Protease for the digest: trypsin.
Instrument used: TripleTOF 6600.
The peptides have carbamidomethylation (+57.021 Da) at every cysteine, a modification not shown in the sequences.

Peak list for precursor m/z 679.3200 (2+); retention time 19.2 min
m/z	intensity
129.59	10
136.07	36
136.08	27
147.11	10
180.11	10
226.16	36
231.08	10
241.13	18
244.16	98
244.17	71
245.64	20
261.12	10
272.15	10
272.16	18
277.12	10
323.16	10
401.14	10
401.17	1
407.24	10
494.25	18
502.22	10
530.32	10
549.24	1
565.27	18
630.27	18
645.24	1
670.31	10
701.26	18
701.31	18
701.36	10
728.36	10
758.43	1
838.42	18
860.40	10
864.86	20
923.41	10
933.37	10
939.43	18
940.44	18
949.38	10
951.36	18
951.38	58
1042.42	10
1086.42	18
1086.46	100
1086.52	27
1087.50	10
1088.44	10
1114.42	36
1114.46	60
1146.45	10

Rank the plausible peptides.
TRCPDAYSYPK (0.90)

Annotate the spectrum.
- a9, 1086.46
- y2, 244.17
- b9, 1114.46
- b8, 951.38
- imm. Y, 136.07
- y2-H2O, 226.16
- b2-NH3, 241.13
- y4, 494.25
- b5, 630.27
- b6, 701.31
- y8, 940.44
- y1, 147.11
- y3, 407.24
- prec-H2O++, 670.31
- y6, 728.36
- y8-NH3, 923.41
- b8-H2O, 933.37
- b3-NH3, 401.17
- b9-NH3++, 549.24

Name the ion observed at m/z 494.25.
The signal at m/z 494.25 corresponds to y4, namely the last 4 residues (SYPK), charge 1+.

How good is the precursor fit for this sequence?
The computed m/z is 679.3139; the error is therefore +9.0 ppm.

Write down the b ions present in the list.
b5, b6, b8 and b9.